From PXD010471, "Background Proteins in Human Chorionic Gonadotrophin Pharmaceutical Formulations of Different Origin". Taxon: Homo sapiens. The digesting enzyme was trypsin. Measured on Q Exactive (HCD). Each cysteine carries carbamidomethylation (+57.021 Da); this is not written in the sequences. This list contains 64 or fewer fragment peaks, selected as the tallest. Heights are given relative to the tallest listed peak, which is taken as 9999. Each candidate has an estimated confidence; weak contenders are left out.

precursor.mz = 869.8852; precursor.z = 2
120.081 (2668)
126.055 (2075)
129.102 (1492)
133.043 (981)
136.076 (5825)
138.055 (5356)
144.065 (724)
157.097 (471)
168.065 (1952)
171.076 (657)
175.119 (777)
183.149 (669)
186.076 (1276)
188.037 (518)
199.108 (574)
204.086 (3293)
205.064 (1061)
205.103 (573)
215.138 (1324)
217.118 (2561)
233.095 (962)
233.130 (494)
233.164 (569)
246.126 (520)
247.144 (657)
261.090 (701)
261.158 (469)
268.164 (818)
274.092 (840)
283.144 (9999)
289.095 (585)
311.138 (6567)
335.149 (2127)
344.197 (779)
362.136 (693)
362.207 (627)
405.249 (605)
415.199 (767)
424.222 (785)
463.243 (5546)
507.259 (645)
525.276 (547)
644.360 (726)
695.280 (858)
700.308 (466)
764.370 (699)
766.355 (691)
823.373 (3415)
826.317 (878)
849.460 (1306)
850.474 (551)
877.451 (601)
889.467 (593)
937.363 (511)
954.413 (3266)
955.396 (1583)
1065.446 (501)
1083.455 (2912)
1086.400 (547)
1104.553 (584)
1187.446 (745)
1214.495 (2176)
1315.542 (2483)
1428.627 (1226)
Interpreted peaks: imm(F) 120.081; y1-H2O 129.102; imm(C(cam)) 133.043; imm(Y) 136.076; int. LT 215.138; int. TM 233.095; int. FL-CO 233.164; int. ME 261.090; int. FL 261.158; a2 283.144; b2 311.138; int. FLT-H2O 344.197; int. TME 362.136; int. FLT 362.207; b3 424.222; y3 463.243; b4-H2O 507.259; y6 766.355; y7 823.373; y8 954.413; b8-H2O 955.396; y9-H2O 1065.446; y9 1083.455; y10 1214.495; y11 1315.542; y12 1428.627
First choice: YFLTMEMGSTDCRK
P(correct): 0.99
Runners-up: nothing close
Mods: only the fixed ones | Share of listed intensity explained: 60% | Source protein: Cystatin-M (CST6, Q15828) | Measured neutral mass: 1737.756 Da | Order not fixed by the main ion series: Y1-F2, S9-D11, C12-K14